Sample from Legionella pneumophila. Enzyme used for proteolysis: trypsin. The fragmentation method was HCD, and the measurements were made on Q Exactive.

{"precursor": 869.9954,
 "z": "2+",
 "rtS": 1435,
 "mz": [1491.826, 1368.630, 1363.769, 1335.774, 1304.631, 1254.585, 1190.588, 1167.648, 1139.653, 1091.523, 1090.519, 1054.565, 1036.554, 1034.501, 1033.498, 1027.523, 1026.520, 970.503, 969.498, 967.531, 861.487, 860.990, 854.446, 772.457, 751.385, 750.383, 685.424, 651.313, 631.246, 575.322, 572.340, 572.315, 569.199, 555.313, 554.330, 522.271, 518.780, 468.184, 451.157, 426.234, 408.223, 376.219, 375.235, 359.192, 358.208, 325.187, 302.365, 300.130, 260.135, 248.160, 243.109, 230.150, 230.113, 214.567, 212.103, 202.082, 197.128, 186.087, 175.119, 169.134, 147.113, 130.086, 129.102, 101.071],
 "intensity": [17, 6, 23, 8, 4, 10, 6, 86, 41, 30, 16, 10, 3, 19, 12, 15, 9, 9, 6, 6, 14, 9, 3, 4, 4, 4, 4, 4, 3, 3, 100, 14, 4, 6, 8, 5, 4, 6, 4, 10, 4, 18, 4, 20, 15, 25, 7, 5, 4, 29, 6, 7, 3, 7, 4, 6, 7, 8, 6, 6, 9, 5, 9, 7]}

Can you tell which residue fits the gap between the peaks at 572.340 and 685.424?
Peak-to-peak difference 113.084; matches leucine or isoleucine (L/I), residue mass 113.084.

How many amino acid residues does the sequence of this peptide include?
It has 16 residues.

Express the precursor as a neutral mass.
First m/z − 1.00728, then × 2: 1737.976 Da.

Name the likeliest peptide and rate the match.
SNLTRPGQISIPVQTK
How sure: almost certain, 99%

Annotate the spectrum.
572.34 [y5], 1167.65 [b11], 1139.65 [a11], 248.16 [y2], 325.19 [int PVQ], 1363.77 [b13], 359.19 [y3-NH3], 376.22 [y3], 1491.83 [b14], 358.21 [y3-H2O], 572.32 [b5], 861.49 [precursor-NH3^2], 1054.57 [b10], 426.23 [int PVQT], 129.10 [y1-H2O], 860.99 [precursor-H2O^2], 147.11 [y1], 1335.77 [a13], 554.33 [y5-H2O], 186.09 [int GQ], 197.13 [int PV], 230.15 [y2-H2O], 101.07 [immonium Q], 169.13 [int PV-CO], 202.08 [b2], 555.31 [y5-NH3], 967.53 [b9], 130.09 [y1-NH3], 212.10 [int QT-H2O], 772.46 [y7], 685.42 [y6], 518.78 [b10-H2O^2], 575.32 [b11-H2O^2], 1036.55 [b10-H2O], 230.11 [int QT], 854.45 [b8]

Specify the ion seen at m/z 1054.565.
You are looking at b10 at m/z 1054.565, which corresponds to the first 10 residues (SNLTRPGQIS), charge 1+.

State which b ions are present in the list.
b2, b5, b8, b9, b10, b11, b13 and b14.

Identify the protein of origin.
Periplasmic chaperone PpiD (JBJ86_07665, A0AAN5PJ34), residues 338 to 353 (other genes whose proteins hold it: 1).

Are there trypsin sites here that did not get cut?
No missed sites.